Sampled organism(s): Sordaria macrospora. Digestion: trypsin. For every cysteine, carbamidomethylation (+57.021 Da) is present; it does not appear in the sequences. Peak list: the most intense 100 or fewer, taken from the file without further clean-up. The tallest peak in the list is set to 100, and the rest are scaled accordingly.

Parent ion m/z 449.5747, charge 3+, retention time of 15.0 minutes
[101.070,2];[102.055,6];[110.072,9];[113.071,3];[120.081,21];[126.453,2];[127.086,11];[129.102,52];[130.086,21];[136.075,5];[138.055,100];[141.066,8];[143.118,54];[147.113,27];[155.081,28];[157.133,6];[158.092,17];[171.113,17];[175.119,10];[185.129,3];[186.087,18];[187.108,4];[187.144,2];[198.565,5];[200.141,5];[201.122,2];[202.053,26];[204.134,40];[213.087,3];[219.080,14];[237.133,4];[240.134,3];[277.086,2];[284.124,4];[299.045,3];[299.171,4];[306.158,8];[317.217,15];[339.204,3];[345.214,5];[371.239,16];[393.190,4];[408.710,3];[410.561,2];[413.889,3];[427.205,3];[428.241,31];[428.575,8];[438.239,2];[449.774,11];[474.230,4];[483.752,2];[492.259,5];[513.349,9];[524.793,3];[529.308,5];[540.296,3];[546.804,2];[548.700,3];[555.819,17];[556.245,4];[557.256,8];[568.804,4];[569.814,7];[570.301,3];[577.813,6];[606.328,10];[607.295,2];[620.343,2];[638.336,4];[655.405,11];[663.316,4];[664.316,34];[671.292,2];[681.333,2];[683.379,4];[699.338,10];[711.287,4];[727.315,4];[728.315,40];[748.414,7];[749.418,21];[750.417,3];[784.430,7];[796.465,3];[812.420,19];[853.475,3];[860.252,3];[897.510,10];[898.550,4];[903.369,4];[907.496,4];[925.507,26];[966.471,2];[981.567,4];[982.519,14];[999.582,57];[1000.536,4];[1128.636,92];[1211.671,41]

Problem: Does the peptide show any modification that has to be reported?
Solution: Yes: oxidation on M2.

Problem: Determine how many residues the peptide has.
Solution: It has 12 residues.

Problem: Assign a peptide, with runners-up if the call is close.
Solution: AM[Oxidation]ETSRPQLLGK
Match confidence: confident, 99%

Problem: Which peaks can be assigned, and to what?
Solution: [(101.07, "Q immonium"), (102.06, "E immonium"), (129.10, "y1-H2O+"), (130.09, "y1-NH3+"), (147.11, "y1+"), (155.08, "b2-CH4SO+"), (187.11, "y2-NH3+"), (204.13, "y2+"), (219.08, "b2+"), (284.12, "b3-CH4SO+"), (317.22, "y3+"), (339.20, "internal PQL"), (428.24, "parent-CH4SO+++"), (428.58, "parent-CH4SO+++ 13C"), (474.23, "internal ETSR"), (555.82, "y10-H2O++"), (638.34, "y11++"), (655.41, "y6+"), (898.55, "y8+"), (981.57, "y9-H2O+"), (999.58, "y9+"), (1128.64, "y10+"), (1211.67, "y11-CH4SO+")]

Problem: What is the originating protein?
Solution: WW domain-containing protein (SMACR_09242, A0A8S8ZJK6), residues 250 to 261.

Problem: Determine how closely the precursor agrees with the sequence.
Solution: By calculation the m/z is 449.5747, which means an error of -0.1 ppm.

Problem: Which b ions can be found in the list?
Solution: b2.

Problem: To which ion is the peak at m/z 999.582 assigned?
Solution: Peak m/z 999.582 -> y9+: the last 9 residues (TSRPQLLGK), charge 1+.